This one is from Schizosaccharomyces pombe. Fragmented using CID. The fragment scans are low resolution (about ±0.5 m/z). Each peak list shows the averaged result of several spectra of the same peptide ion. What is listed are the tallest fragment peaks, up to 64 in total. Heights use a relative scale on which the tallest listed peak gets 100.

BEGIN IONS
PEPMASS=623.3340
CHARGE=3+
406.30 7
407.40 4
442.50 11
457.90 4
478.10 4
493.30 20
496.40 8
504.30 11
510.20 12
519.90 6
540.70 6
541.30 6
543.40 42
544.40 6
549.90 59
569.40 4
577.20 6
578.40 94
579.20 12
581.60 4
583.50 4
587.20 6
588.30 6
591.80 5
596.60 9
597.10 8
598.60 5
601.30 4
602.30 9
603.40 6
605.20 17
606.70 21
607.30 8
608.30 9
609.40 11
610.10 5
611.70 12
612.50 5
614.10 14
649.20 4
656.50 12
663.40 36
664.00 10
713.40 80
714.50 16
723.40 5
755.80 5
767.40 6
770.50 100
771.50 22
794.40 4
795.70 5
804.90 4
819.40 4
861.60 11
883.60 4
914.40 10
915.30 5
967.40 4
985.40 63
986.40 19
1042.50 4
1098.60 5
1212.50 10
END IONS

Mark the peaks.
543.40 y5, 656.50 y6, 713.40 y7, 770.50 y8, 883.60 y9, 442.50 y9++, 608.30 y12++, 767.40 b6, 914.40 b7, 985.40 b8, 493.30 b8++, 1098.60 b9, 549.90 b9++, 578.40 b10++, 1212.50 b11, 606.70 b11++, 663.40 b12++, 804.90 b15++, 861.60 b16++, 967.40 b8-H2O, 544.40 y5 iso1, 714.50 y7 iso1, 771.50 y8 iso1, 915.30 b7 iso1, 986.40 b8 iso1

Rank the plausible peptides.
YVM[Oxidation]EDLFAIGGIPSVLK, 99%

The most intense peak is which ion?
The ion y8 gives the peak at m/z 770.50; it corresponds to the last 8 residues (GGIPSVLK), charge 1+.